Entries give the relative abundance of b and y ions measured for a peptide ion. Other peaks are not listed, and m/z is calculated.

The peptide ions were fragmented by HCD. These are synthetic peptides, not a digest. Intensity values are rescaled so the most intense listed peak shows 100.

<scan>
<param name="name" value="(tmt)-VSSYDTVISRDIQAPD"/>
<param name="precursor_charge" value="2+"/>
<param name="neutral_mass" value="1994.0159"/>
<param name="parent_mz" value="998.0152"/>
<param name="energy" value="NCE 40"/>
<mass>231.098 302.135 329.239 416.271 503.303 666.366 726.880 781.393 814.405 847.452 882.441 901.437 931.497 981.509 1014.521 1094.593 1113.590 1214.638 1329.664 1579.760</mass>
<h>100 13 88 42 30 18 30 94 6 21 61 15 6 58 10 23 11 58 12 8</h>
<ann>"y2" "y3" "b1" "b2" "b3" "b4" "b11^2" "b5" "y7" "b13^2" "b6" "y8" "b15^2" "b7" "y9" "b8" "y10" "y11" "y12" "y14"</ann>
</scan>

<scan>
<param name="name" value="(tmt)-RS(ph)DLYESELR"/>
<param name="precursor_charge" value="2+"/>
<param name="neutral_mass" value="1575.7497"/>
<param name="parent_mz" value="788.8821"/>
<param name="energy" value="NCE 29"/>
<mass>175.119 288.203 386.271 417.246 504.278 537.247 633.320 645.284 668.297 701.826 781.381 796.384 909.468 944.444 1024.495 1073.487 1289.561 1402.645</mass>
<h>42 100 43 3 36 3 8 8 15 6 4 9 44 3 16 5 7 3</h>
<ann>"y1" "y2" "b1" "y3" "y4" "b6^2" "y5" "b8^2" "b3" "b9^2" "b4" "y6" "y7" "b5" "y8" "b6" "b8" "b9"</ann>
</scan>

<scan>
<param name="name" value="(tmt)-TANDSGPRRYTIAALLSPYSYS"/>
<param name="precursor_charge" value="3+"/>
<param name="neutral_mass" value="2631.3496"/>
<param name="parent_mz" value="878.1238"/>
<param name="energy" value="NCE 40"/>
<mass>106.050 269.113 331.218 356.145 402.255 514.770 516.298 519.209 592.820 616.261 631.325 703.293 718.357 724.876 775.378 781.418 816.936 852.455 908.997 958.007 965.539 1001.523 1009.055 1028.532 1057.581 1139.113</mass>
<h>1 19 13 2 7 2 9 2 3 10 100 2 4 4 5 3 14 25 23 5 13 13 8 3 3 3</h>
<ann>"y1" "y2" "b1" "y3" "b2" "b8^2" "b3" "y4" "b9^2" "y5" "b4" "y6" "b5" "b11^2" "b6" "b12^2" "b13^2" "b14^2" "b15^2" "y17^2" "b16^2" "y18^2" "b17^2" "b8" "b18^2" "b19^2"</ann>
</scan>

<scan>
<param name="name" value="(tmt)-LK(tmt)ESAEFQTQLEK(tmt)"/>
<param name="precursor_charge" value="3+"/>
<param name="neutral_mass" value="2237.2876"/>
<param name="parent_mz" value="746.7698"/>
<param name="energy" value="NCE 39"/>
<mass>343.254 350.760 376.276 415.281 458.797 494.316 505.318 558.837 618.402 632.371 696.400 700.512 746.461 746.924 810.953 829.555 847.509 867.496 916.587 932.017 948.528 975.567 987.624 1116.667 1122.636 1251.678 1263.735 1391.793</mass>
<h>8 5 61 19 22 23 55 100 63 40 48 5 33 23 10 7 27 2 4 1 3 6 6 14 4 1 5 3</h>
<ann>"b1" "b2^2" "y1" "b3^2" "b4^2" "b5^2" "y2" "b6^2" "y3" "b7^2" "b8^2" "b2" "y4" "b9^2" "b10^2" "b3" "y5" "b11^2" "b4" "b12^2" "y12^2" "y6" "b5" "b6" "y7" "y8" "b7" "b8"</ann>
</scan>

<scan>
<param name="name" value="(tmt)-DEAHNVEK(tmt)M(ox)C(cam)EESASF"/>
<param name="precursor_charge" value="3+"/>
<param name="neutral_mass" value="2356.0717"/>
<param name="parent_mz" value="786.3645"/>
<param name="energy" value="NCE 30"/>
<mass>166.086 253.118 341.672 345.197 398.693 448.227 474.240 512.748 545.277 667.302 682.336 691.377 764.895 781.357 796.379 895.447 906.908 909.432 942.427 973.953 1024.490 1052.988 1462.639</mass>
<h>16 31 39 10 100 33 15 20 24 3 22 41 11 5 6 4 3 11 8 13 6 9 5</h>
<ann>"y1" "y2" "b4^2" "b1" "b5^2" "b6^2" "b2" "b7^2" "b3" "y9^2" "b4" "b8^2" "b9^2" "y11^2" "b5" "b6" "y13^2" "b11^2" "y14^2" "b12^2" "b7" "b14^2" "y10"</ann>
</scan>

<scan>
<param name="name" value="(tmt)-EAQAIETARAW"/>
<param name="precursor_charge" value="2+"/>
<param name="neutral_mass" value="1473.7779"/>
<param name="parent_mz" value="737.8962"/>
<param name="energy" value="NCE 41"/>
<mass>205.097 276.134 359.213 430.250 432.235 503.272 558.308 600.333 604.320 629.346 635.851 733.363 742.430 846.447 871.472 917.484 972.520 1043.557 1045.542 1116.580</mass>
<h>19 8 43 28 5 11 67 12 25 100 3 9 42 8 34 13 9 7 12 30</h>
<ann>"y1" "y2" "b1" "b2" "y3" "y4" "b3" "b9^2" "y5" "b4" "b10^2" "y6" "b5" "y7" "b6" "y8" "b7" "b8" "y9" "y10"</ann>
</scan>

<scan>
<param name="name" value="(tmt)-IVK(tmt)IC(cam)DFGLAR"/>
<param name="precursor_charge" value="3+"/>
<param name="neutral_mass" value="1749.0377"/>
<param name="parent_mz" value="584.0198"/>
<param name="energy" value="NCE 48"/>
<mass>175.119 246.156 343.254 359.240 400.294 416.262 442.323 456.836 536.851 563.330 594.365 654.868 667.899 678.357 696.410 704.403 838.388 951.472</mass>
<h>88 11 57 4 39 12 27 13 7 100 65 3 6 7 9 3 8 6</h>
<ann>"y1" "y2" "b1" "y3" "b3^2" "y4" "b2" "b4^2" "b5^2" "y5" "b6^2" "y9^2" "b7^2" "y6" "b8^2" "y10^2" "y7" "y8"</ann>
</scan>

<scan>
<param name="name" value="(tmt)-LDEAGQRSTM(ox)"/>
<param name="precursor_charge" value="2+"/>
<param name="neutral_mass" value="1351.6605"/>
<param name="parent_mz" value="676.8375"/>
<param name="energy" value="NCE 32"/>
<mass>166.053 267.101 343.254 354.133 458.281 500.275 510.234 543.791 587.324 594.315 658.361 695.314 715.382 766.351 843.441 895.394 1010.421 1187.622</mass>
<h>29 13 29 5 100 50 5 18 53 47 50 11 26 32 39 58 34 5</h>
<ann>"y1" "y2" "b1" "y3" "b2" "b7^2" "y4" "b8^2" "b3" "b9^2" "b4" "y6" "b5" "y7" "b6" "y8" "y9" "b9"</ann>
</scan>